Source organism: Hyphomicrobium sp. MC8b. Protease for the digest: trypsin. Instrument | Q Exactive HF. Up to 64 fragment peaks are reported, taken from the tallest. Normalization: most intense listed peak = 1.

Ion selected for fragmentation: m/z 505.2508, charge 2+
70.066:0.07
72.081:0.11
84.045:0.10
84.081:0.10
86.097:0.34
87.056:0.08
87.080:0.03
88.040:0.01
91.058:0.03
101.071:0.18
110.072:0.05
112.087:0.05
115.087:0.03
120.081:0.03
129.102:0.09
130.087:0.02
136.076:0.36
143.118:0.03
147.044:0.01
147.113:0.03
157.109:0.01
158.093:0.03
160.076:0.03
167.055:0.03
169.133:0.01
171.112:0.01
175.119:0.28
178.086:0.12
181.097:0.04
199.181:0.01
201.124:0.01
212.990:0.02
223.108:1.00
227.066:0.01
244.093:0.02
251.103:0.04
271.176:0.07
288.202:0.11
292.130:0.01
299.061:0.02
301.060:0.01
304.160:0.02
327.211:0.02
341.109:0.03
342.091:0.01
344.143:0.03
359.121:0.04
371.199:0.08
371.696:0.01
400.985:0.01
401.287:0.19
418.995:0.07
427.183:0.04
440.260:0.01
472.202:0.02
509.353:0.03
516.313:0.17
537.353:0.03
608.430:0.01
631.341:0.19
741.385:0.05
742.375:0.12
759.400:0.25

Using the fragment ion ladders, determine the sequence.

The precursor has m/z 505.2508 and charge 2+, which gives a neutral mass of 1008.487 Da.

From a start of water plus a proton (19.018), the y ions read from the C-terminal end:
y1 175.119: +156.101 = R
y2 288.202: +113.083 = L/I
y3 401.287: +113.085 = L/I
y4 516.313: +115.026 = D
y5 631.341: +115.028 = D
y6 759.400: +128.059 = Q
Gap between the last y ion and the whole peptide (MH+): 250.09 = a gap that fits S + Y (order open)

What the steps support is <250.09>QDDLLR; they leave the rest open. L stands for leucine or isoleucine, which have the same mass.

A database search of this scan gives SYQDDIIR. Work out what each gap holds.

SY accounts for the 250.09 gap (calc. 250.095).
Its calculated mass is 1008.488 Da, and the precursor gives 1008.487.

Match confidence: very strong
Peaks accounted for: 84.05 = Imm-Q-NH3, 86.10 = Imm-L/I, 88.04 = Imm-D, 101.07 = Imm-Q, 112.09 = Imm-R-NH3, 136.08 = Imm-Y, 157.11 = y1-H2O, 158.09 = y1-NH3, 175.12 = y1, 223.11 = a2, 244.09 = internal QD, 251.10 = b2, 271.18 = y2-NH3, 288.20 = y2, 292.13 = internal YQ, 344.14 = internal DDI, 359.12 = internal QDD, 371.20 = y6-H2O++, 401.29 = y3, 472.20 = internal QDDI, 516.31 = y4, 631.34 = y5, 741.39 = y6-H2O, 742.38 = y6-NH3, 759.40 = y6